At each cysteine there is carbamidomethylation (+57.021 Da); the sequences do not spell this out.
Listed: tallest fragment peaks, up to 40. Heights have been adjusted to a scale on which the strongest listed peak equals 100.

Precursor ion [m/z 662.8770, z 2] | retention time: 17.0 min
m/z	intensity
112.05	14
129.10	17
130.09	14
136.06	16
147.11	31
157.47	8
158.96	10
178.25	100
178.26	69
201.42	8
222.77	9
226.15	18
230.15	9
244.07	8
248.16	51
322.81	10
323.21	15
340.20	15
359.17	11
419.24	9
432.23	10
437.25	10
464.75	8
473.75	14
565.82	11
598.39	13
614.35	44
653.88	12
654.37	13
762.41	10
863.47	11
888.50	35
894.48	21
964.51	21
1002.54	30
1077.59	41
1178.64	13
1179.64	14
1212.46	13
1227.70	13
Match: PPKNPEVTTITK, probability 99%
Monoisotopic mass: 1323.7398 Da
Bonds covered: 9 of 11
From protein: Titin (TTN, Q8WZ42)
Species: Homo sapiens
Termini: one end was not made by the enzyme
Order not fixed by the main ion series: P5-V7
Labelled peaks:
- 147.11: y1
- 248.16: y2
- 888.50: y8
- 1002.54: y9
- 565.82: y10²⁺
- 1227.70: y11
- 614.35: y11²⁺
- 323.21: b3
- 437.25: b4
- 762.41: b7
- 863.47: b8
- 432.23: b8²⁺
- 964.51: b9
- 1077.59: b10
- 1178.64: b11
- 129.10: y1-H2O
- 130.09: y1-NH3
- 230.15: y2-H2O
- 419.24: b4-H2O
- 473.75: b9-H2O²⁺
- 653.88: parent-H2O²⁺
- 654.37: parent-NH3²⁺
- 226.15: int. PK
- 340.20: int. PKN
- 1179.64: b11+i

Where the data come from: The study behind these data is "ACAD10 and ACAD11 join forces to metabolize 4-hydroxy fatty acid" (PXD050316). Sampled organism(s): Homo sapiens. Recorded for this sample: material: cell lysate affinity pull-down; extract: anti-HA pull-down. The digesting enzyme was trypsin. Recorded with HCD fragmentation (instrument: Orbitrap Fusion Lumos).